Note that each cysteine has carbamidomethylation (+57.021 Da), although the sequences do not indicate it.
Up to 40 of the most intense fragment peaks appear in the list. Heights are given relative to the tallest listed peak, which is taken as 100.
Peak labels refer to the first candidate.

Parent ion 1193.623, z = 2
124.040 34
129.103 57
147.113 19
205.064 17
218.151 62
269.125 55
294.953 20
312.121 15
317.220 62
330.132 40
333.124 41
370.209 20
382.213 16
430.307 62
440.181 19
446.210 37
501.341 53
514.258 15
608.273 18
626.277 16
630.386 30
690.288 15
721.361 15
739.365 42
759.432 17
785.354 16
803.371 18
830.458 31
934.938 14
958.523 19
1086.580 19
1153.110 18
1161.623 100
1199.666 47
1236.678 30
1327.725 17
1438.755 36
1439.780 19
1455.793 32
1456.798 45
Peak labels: 129.103: y1-H2O, 147.113: y1, 205.064: b2, 218.151: y2, 269.125: b3-CH4SO, 312.121: internal-AEE-H2O, 317.220: y3, 330.132: internal-AEE, 333.124: b3, 370.209: internal-QQL, 382.213: b4-CH4SO, 430.307: y4, 446.210: b4, 501.341: y5, 626.277: b6-CH4SO, 630.386: y6, 690.288: b6, 739.365: b7-CH4SO, 759.432: y7, 785.354: b7-H2O, 803.371: b7, 830.458: y8, 934.938: b16-NH3^2, 958.523: y9, 1086.580: y10, 1161.623: prec-CH4SO^2, 1199.666: y11, 1327.725: y12, 1438.755: y13-NH3, 1455.793: y13, 1456.798: y13 13C
Peptide matches:
#1 GM(ox)QLEDLKQQLQQAEEALVAK (confidence 99%)
PTMs: oxidation on M2
Calculated monoisotopic mass: 2385.2210 Da
Bond coverage: 18 of 20
Protein: NF-kappa-B essential modulator (IKBKG, Q9Y6K9)
Protein positions: 257-277
Precursor neutral mass: 2385.231 Da

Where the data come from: Species: Homo sapiens. Protease for the digest: trypsin. Acquired with HCD fragmentation.